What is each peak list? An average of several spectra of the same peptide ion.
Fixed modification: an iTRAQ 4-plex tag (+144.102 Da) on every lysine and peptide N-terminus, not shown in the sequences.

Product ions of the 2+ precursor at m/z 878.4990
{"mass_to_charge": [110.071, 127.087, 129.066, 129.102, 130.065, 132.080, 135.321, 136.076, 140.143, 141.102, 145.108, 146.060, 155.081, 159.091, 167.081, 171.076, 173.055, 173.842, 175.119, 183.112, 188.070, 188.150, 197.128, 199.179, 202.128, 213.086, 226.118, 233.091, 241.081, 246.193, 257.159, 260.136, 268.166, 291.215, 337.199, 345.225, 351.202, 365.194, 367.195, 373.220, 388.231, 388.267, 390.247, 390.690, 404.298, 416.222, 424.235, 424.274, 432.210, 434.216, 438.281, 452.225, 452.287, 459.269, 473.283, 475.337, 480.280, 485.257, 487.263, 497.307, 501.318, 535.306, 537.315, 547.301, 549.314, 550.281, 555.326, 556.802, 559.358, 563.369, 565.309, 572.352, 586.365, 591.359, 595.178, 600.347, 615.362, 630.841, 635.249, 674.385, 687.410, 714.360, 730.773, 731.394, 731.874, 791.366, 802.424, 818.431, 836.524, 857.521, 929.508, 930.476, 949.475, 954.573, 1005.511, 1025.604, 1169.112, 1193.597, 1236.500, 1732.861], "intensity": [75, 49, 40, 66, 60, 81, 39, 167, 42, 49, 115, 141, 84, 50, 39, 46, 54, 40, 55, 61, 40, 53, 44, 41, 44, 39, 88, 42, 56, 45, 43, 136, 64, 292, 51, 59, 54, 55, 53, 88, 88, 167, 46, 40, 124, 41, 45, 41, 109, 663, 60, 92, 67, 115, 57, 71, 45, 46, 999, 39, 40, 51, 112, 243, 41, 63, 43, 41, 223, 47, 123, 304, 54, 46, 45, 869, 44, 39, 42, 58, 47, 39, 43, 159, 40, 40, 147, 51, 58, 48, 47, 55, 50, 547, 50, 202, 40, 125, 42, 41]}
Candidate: DLNLMAPGLTIQAVR (prob. 0.99)
Molecular formula: C74[13C]3H134N21[15N]O22S
Theoretical neutral mass: 1754.9835 Da
Share of listed intensity explained: 42%
Backbone bonds with an ion: 12 of 14
Residues whose order the peaks leave open: G8-L9, A13-V14
Identified fragments: 145.108 = intact tag; 175.119 = y1+; 226.118 = internal APG; 257.159 = y2-NH3+; 260.136 = b1+; 268.166 = internal PGL; 345.225 = y3+; 373.220 = b2+; 459.269 = a3+; 473.283 = y4+; 487.263 = b3+; 572.352 = a4+; 586.365 = y5+; 600.347 = b4+; 687.410 = y6+; 714.360 = b5-NH3+; 731.394 = b5+; 802.424 = b6+; 857.521 = y8+; 954.573 = y9+; 1025.604 = y10+

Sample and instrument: The sample comes from Plasmodium falciparum. Fragmented by HCD.